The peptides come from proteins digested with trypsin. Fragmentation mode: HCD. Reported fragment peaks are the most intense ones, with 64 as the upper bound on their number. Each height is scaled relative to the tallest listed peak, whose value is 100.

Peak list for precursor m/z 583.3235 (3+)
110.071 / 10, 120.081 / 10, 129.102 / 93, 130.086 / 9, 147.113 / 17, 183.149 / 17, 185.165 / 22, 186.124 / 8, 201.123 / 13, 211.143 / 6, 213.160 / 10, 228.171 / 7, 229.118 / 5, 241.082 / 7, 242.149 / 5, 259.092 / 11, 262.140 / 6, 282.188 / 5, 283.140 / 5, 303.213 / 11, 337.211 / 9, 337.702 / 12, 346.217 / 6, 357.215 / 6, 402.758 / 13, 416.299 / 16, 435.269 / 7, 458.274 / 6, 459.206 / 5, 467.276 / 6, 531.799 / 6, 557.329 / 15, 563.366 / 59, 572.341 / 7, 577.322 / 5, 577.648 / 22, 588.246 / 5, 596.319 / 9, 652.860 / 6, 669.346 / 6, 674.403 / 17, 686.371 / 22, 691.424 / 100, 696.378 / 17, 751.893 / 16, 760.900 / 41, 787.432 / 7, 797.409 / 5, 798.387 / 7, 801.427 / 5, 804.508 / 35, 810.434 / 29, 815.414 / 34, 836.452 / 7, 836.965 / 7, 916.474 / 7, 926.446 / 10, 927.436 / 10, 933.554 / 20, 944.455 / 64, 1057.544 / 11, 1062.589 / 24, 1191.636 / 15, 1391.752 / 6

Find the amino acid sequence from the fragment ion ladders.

Precursor m/z = 583.3235, charge = 3+, neutral mass = 1746.949 Da.

y ladder (C-terminus first), start = water + proton (19.018):
y1 147.113: +128.095 = K
y2 303.213: +156.100 = R
y3 416.299: +113.086 = L/I
y4 563.366: +147.067 = F
y5 691.424: +128.058 = Q
y6 804.508: +113.084 = L/I
y7 933.554: +129.046 = E
y8 1062.589: +129.035 = E
y9 1191.636: +129.047 = E
y11 1391.752: +200.116 = possibly L/I + S, or T + V
Last y ion to whole peptide (MH+): 356.20 = an unassigned stretch

b ions: N-terminus first, starting mass one proton (1.007):
b2 228.171: +227.164 = possibly K + V
b3 357.215: +129.044 = E
b5 557.329: +200.114 = possibly L/I + S, or T + V
b6 686.371: +129.042 = E
b7 815.414: +129.043 = E
b8 944.455: +129.041 = E
b9 1057.544: +113.089 = L/I

These steps get as far as <gap 227.164>E<gap 200.114>EEELQFLRK, leaving the gaps open. Read L as L or I.

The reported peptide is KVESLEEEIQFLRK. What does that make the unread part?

The gap of 227.164 is KV, calculated 227.163.
The gap of 200.114 is SL, calculated 200.116.
The whole peptide comes to 1746.952 Da, against 1746.949 measured.

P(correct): 0.99
Annotated peaks:
F immonium	120.081
y1-H2O	129.102
y1-NH3	130.086
y1	147.113
internal SL	201.123
b2-NH3	211.143
b2	228.171
internal VE	229.118
internal EE-H2O	241.082
internal IQ	242.149
internal EE	259.092
y4 2+	282.188
y2	303.213
y5-NH3 2+	337.702
y5 2+	346.217
b3	357.215
y6 2+	402.758
y3	416.299
y7-H2O 2+	458.274
internal ESLE	459.206
y7 2+	467.276
y8 2+	531.799
b5	557.329
y4	563.366
p-H2O 3+	577.322
p-NH3 3+	577.648
y9 2+	596.319
y10 2+	652.860
b6-NH3	669.346
y5-NH3	674.403
b6	686.371
y5	691.424
y11 2+	696.378
y12-H2O 2+	751.893
y12 2+	760.900
b7-H2O	797.409
b7-NH3	798.387
b13 2+	801.427
y6	804.508
y13 2+	810.434
b7	815.414
b8-H2O	926.446
b8-NH3	927.436
y7	933.554
b8	944.455
b9	1057.544
y8	1062.589
y9	1191.636
y11	1391.752